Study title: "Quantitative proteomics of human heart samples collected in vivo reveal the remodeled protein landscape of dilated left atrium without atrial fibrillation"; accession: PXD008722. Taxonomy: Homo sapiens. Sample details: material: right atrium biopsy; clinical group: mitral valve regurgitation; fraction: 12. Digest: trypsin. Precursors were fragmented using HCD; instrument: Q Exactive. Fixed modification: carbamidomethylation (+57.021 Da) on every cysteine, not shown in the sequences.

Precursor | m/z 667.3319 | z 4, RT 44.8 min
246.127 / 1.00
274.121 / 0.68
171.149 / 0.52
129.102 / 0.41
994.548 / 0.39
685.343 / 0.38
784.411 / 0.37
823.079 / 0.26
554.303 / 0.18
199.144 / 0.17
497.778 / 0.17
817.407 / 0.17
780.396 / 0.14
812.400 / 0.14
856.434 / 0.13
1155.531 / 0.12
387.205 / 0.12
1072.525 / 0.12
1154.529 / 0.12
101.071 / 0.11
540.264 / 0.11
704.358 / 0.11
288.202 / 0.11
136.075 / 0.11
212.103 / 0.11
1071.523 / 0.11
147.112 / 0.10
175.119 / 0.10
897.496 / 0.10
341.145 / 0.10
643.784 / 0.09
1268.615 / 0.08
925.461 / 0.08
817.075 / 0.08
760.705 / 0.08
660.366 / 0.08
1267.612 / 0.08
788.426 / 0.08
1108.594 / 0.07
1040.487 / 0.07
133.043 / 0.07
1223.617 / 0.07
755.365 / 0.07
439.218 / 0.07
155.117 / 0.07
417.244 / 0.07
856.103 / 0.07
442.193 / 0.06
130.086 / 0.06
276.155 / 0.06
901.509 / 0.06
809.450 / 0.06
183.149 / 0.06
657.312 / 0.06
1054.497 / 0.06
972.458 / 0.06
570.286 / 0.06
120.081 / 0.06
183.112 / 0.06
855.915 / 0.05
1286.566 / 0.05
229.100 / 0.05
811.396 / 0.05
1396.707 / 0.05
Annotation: a2 = 246.127, b2 = 274.121, y8 = 994.548, y5 = 685.343, y6 = 784.411, y4 = 554.303, y8++ = 497.778, y14-CH4SO++ = 780.396, y14++ = 812.400, b3 = 387.205, y2 = 288.202, int PN = 212.103, y1 = 175.119, y7 = 897.496, int PNE = 341.145, y20+++ = 760.705, y9 = 1108.594, a1 = 133.043, y10 = 1223.617, y13-NH3++ = 755.365, y3 = 417.244, int PNET = 442.193, int PNETK = 570.286, y15++ = 855.915
Sequence: CIIPNETKSPGVM(ox)DNPLVMHQ(deam)LR, moderate, 75%; or CIIPNETKSP(ox)GVMDNPLVMHQ(deam)LR, very low, 25%
Localization is not certain.
From protein: Myosin-7 (MYH7, P12883)
Observed mass: 2665.298 Da